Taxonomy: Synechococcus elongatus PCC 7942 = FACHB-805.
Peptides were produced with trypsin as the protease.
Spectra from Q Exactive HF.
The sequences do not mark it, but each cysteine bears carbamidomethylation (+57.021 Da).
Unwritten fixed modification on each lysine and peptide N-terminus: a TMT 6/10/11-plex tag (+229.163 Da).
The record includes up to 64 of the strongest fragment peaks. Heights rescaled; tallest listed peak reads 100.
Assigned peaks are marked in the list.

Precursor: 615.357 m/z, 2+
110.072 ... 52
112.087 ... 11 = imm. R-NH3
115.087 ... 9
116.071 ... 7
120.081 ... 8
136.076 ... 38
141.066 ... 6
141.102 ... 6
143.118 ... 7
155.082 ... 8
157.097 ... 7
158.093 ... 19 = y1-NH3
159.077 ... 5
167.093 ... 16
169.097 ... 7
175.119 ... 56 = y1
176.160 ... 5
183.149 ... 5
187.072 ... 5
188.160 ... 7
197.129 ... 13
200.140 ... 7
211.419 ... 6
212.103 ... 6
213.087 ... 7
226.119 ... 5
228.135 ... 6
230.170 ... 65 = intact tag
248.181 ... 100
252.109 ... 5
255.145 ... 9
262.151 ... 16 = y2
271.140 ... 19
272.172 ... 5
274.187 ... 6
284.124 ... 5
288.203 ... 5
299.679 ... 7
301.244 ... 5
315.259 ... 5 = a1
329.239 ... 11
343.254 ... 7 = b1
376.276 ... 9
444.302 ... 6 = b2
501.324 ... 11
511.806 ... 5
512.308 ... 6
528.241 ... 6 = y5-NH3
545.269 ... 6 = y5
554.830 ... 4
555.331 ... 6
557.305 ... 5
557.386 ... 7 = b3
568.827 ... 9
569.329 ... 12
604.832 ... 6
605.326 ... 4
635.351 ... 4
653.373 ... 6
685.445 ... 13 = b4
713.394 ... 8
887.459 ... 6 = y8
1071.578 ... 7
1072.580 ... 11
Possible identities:
  LTLQPGESR (confidence 99%)
Modified residues: only the fixed ones
Elemental formula: C50[13C]4H93N14[15N]O17
Calculated mass: 1228.6978 Da
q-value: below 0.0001
Order not fixed by the main ion series: P5-E7